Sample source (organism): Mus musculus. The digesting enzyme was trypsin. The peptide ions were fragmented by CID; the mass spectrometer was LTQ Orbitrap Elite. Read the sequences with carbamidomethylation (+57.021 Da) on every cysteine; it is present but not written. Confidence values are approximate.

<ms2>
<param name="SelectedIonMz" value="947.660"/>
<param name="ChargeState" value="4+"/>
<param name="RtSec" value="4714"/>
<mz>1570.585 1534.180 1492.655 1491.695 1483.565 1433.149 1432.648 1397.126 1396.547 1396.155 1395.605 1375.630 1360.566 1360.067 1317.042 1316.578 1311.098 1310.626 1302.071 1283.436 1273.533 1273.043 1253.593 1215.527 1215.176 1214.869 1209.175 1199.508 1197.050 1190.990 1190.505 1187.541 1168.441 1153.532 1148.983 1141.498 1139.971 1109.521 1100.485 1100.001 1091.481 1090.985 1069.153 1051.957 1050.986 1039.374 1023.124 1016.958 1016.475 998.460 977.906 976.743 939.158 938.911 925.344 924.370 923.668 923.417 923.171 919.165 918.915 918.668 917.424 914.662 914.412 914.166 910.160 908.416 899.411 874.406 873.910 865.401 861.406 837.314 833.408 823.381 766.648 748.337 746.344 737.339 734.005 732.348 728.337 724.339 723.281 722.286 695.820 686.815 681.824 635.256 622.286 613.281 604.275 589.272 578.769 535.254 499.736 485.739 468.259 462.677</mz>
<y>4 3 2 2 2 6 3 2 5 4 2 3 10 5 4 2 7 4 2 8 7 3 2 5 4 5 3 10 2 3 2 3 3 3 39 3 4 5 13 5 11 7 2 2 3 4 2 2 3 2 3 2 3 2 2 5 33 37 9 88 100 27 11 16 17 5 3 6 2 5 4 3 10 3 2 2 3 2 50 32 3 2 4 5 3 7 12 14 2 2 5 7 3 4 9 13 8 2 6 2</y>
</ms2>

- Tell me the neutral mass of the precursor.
  It comes to 3786.611 Da, via (m/z − 1.00728) × 4.

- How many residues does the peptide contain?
  The peptide is 37 residues long.

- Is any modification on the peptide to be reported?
  Yes, this peptide carries phosphorylation on S33.

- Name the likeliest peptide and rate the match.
  SRGEGSSSLHASSFTPGTSPTSVSSLDEDSDSS(+79.97)PSHK - 0.90

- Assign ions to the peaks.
  - 468.26: y4
- 635.26: y5
- 722.29: y6
- 837.31: y7
- 462.68: y8++
- 1039.37: y9
- 1283.44: y11
- 1396.55: y12
- 1483.57: y13
- 1570.59: y14
- 977.91: y18++
- 1148.98: y22++
- 1199.51: y23++
- 1273.04: y24++
- 1360.07: y26++
- 1395.61: y27++
- 748.34: b8
- 861.41: b9
- 998.46: b10
- 499.74: b10++
- 535.25: b11++
- 578.77: b12++
- 622.29: b13++
- 695.82: b14++
- 1491.70: b15
- 746.34: b15++
- 823.38: b17++
- 873.91: b18++
- 917.42: b19++
- 1016.48: b21++
- 1109.52: b23++
- 1310.63: b27++
- 1432.65: b29++
- 1100.00: y22-H3PO4++
- 1139.97: y22-H2O++
- 1190.51: y23-H2O++
- 1190.99: y23-NH3++
- 1311.10: y26-H3PO4++
- 613.28: b13-H2O++
- 686.82: b14-H2O++
- 737.34: b15-H2O++
- 865.40: b18-NH3++
- 908.42: b19-H2O++
- 1050.99: b22-H2O++
- 1187.54: b25-H2O++
- 833.41: a9
- 923.17: precursor-H3PO4++++
- 874.41: b18++ isotope
- 923.42: precursor-H3PO4++++ isotope
- 923.67: precursor-H3PO4++++ 2nd isotope
- 1360.57: y26++ isotope
- 1433.15: b29++ isotope

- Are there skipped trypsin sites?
  Missed cleavages: 1; C-terminal to R2.

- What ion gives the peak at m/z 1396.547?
  That peak, m/z 1396.547, is y12: the last 12 residues (LDEDSDSSPSHK), charge 1+.

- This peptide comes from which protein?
  Protein piccolo (Pclo, Q9QYX7), residues 1647 to 1683.

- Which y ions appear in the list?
  y4, y5, y6, y7, y8, y9, y11, y12, y13, y14, y18, y22, y23, y24, y26 and y27.